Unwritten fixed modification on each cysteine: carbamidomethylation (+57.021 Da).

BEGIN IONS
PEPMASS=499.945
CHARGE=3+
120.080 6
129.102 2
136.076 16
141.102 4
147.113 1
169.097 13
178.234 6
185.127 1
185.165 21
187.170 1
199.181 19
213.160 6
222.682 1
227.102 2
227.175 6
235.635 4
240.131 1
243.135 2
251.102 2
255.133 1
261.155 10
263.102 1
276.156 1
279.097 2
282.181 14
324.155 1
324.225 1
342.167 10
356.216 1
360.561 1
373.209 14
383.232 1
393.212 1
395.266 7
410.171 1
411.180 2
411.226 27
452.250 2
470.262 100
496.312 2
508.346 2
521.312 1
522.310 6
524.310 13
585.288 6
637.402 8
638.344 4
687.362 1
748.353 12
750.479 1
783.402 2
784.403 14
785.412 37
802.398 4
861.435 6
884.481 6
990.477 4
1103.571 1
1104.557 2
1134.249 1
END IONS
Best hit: ILPALEIYDPPEK [very high]
PTMs: none
Monoisotopic mass: 1496.8126 Da
Annotation:
- y4, 470.262
- PALE internal, 411.226
- a2, 199.181
- Imm-Y, 136.076
- y3, 373.209
- LPA internal, 282.181
- PA internal, 169.097
- PALEI internal, 524.310
- y6, 748.353
- b6, 637.402
- b4, 395.266
- y7, 861.435
- b2, 227.175
- y5, 585.288
- PA-CO internal, 141.102
- y8, 990.477
- y4^2, 235.635
- LE internal, 243.135
- y4-H2O, 452.250
- YD internal, 279.097
- YD-CO internal, 251.102
- y1-H2O, 129.102
- b5, 508.346
- PE internal, 227.102
- y9, 1103.571
- LEI internal, 356.216
- PPE internal, 324.155
- y1, 147.113
- b7, 750.479
- y2, 276.156
- b3, 324.225
- AL internal, 185.127

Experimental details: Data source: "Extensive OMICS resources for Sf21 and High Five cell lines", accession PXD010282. The study's record names Spodoptera frugiperda and Trichoplusia ni. Sample details: strain: High Five; material: cells; extract: tryptic peptides, high pH reversed-phase prefractionated; method: MaxQuant Andromeda peak list, HCD FTMS. Proteolytic enzyme: trypsin. Fragment m/z values are singly charged equivalents where a charge could be assigned, and as recorded otherwise.